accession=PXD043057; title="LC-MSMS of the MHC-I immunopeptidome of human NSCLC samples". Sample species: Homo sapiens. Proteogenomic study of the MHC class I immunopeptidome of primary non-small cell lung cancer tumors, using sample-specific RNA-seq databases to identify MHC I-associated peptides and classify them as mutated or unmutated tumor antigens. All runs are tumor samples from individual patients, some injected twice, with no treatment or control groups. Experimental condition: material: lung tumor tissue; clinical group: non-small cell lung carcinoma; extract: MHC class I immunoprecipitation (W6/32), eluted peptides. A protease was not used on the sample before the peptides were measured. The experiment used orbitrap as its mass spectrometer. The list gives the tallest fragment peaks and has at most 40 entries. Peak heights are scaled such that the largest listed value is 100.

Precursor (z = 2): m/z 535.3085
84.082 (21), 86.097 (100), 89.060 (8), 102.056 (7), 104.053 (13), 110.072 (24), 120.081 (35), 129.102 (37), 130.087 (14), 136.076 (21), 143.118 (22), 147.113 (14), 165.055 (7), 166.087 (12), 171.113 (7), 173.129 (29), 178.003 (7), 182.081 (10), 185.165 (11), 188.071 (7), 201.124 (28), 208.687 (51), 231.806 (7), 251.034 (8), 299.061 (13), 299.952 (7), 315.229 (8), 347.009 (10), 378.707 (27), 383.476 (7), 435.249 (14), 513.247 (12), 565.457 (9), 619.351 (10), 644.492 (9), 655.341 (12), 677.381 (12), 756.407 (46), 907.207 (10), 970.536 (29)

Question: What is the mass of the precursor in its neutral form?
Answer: Multiplying (m/z − 1.00728) by 2 gives a neutral mass of 1068.602 Da.

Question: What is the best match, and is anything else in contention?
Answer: VTLHDMILK (confident, 99%)

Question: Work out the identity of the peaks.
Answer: 84.082 immonium K-NH3, 86.097 immonium L/I, 104.053 immonium M, 110.072 immonium H, 129.102 y1-H2O, 130.087 y1-NH3, 147.113 y1, 173.129 a2, 201.124 b2, 378.707 y6++, 435.249 y7++, 619.351 y5, 756.407 y6, 970.536 y8

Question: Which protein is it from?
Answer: Proteasome activator complex subunit 3 (PSME3, P61289), residues 229 to 237.

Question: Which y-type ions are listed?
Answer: y1, y5, y6, y7 and y8.